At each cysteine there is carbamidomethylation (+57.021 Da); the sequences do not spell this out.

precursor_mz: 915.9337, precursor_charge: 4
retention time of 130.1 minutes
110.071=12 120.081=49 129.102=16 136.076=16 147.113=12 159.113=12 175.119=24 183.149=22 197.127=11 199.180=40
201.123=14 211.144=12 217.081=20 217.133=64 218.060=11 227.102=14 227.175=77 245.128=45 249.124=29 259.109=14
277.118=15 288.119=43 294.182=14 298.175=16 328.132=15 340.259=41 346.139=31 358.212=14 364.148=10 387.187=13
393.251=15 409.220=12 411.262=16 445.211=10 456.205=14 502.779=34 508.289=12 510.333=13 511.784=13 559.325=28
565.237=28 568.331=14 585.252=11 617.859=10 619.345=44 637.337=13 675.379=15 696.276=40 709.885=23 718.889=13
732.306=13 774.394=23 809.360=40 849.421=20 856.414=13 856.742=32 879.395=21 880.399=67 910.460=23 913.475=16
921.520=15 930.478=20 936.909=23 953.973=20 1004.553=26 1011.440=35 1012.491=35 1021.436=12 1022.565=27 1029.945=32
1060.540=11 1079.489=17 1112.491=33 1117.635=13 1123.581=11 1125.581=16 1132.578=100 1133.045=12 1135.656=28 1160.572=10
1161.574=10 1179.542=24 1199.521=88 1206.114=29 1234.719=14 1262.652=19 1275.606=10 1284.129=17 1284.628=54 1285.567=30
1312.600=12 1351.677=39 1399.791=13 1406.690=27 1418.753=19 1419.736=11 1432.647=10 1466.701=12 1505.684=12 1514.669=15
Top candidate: EFSVTDAVPFPISLVWN[Deamidated]HDSEETEGVHEVFSR
Confidence: 0.98
Modifications: deamidation on N17; Elemental formula: C165H238N40O55; Monoisotopic mass: 3659.7056 Da; Explained intensity: 32%; Bond coverage: 17 of 31; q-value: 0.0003; Source protein: Heat shock protein 105 kDa (Hsph1, Q61699); Residues: 391-422; Species: Mus musculus; Observed mass: 3659.706 Da; Residues whose order the peaks leave open: E1-F2, V4-V8, P9-F10, P11-I12, S13-L14, H18-D19, S20-E22, T23-E24, G25-V26, F30-S31
Fragment assignments: 110.071 -> imm(H), 120.081 -> imm(F), 175.119 -> y1, 245.128 -> y2-NH3, 249.124 -> a2, 259.109 -> b2-H2O, 277.118 -> b2, 288.119 -> int TDA, 298.175 -> int PIS, 346.139 -> b3-H2O, 358.212 -> int FPI, 364.148 -> b3, 387.187 -> int VTDA, 409.220 -> y3, 411.262 -> int PISL, 445.211 -> b4-H2O, 508.289 -> y4, 510.333 -> int PISLV, 637.337 -> y5, 774.394 -> y6, 856.742 -> y22^3+, 879.395 -> y15^2+, 930.478 -> y8, 936.909 -> y16^2+, 1012.491 -> b18-NH3^2+, 1021.436 -> y17-NH3^2+, 1029.945 -> y17^2+, 1079.489 -> y18^2+, 1160.572 -> y10, 1161.574 -> y10 13C, 1179.542 -> y20^2+, 1275.606 -> y22-H2O^2+, 1284.628 -> y22^2+, 1406.690 -> y24^2+, 1505.684 -> y13

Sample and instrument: This sample is of Mus musculus origin. The proteins were cleaved with trypsin. Which instrument and fragmentation? Orbitrap Exploris 480 and HCD.